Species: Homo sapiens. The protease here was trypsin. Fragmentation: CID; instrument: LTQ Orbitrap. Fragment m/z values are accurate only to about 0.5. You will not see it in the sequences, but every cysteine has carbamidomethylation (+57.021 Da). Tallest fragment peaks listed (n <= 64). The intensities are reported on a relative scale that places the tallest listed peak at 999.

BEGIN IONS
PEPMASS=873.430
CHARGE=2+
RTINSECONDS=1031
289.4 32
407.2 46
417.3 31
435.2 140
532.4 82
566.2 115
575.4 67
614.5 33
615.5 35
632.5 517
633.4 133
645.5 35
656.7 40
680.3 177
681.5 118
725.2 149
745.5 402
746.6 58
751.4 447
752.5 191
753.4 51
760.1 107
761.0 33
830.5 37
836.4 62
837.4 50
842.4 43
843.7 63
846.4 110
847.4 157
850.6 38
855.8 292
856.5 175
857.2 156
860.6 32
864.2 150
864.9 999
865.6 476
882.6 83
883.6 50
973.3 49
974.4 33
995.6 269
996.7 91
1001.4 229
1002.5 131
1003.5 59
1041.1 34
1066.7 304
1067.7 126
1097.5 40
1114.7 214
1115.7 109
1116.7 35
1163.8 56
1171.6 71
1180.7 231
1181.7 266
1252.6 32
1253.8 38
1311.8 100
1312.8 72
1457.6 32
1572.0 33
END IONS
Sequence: LN(-nh3)SHMNALHLGSQANR
Estimated confidence: 60%
Annotated peaks: {"289.4": "y2", "575.4": "y5", "632.5": "y6", "745.5": "y7", "882.6": "y8", "995.6": "y9", "1066.7": "y10", "1180.7": "y11", "1311.8": "y12", "656.7": "y12++", "725.2": "y13++", "435.2": "b4", "566.2": "b5", "680.3": "b6", "751.4": "b7", "1001.4": "b9", "1114.7": "b10", "1171.6": "b11", "1457.6": "b14", "1572.0": "b15", "614.5": "y6-H2O", "615.5": "y6-NH3", "1163.8": "y11-NH3", "417.3": "b4-H2O", "846.4": "b8-H2O", "847.4": "b8-NH3", "1097.5": "b10-NH3", "407.2": "a4", "836.4": "a8", "864.9": "p-H2O++", "633.4": "y6 13C", "746.6": "y7 13C", "752.5": "b7 13C", "883.6": "y8 13C", "996.7": "y9 13C", "1002.5": "b9 13C", "1067.7": "y10 13C", "1115.7": "b10 13C", "1312.8": "y12 13C"}